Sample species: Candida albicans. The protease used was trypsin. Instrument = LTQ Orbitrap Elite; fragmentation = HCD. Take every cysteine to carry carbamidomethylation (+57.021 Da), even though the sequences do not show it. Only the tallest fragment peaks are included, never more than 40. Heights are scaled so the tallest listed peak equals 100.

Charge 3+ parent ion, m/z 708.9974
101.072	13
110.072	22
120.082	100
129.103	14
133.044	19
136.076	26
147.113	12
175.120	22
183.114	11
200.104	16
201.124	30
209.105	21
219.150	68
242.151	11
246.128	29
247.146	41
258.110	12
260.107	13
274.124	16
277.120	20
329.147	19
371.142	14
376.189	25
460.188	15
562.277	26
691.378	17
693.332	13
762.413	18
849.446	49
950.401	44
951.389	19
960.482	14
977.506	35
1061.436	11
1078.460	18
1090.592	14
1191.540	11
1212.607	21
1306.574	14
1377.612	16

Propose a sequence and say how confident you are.
* VFEVCLADLQGSEDHSYR, almost certain, 99%

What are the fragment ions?
imm F 120.082
a2 219.150
y8 950.401
b2 247.146
internal CL-CO 246.128
y4 562.277
imm Y 136.076
b3 376.189
imm H 110.072
y1 175.120
internal FE 277.120
imm C(cam) 133.044
y9 1078.460
y12 1377.612
internal CL 274.124
internal CLAD 460.188
y11 1306.574
imm Q 101.072
internal VC 260.107
y10 1191.540
y9-NH3 1061.436
internal LQ 242.151
Probable co-eluting peptide: AGAELQSATSAAVSR (2+, m/z 709.87): b3 200.104, b4 329.147, y7 691.378, y8 762.413, y9 849.446, y10 977.506, y11 1090.592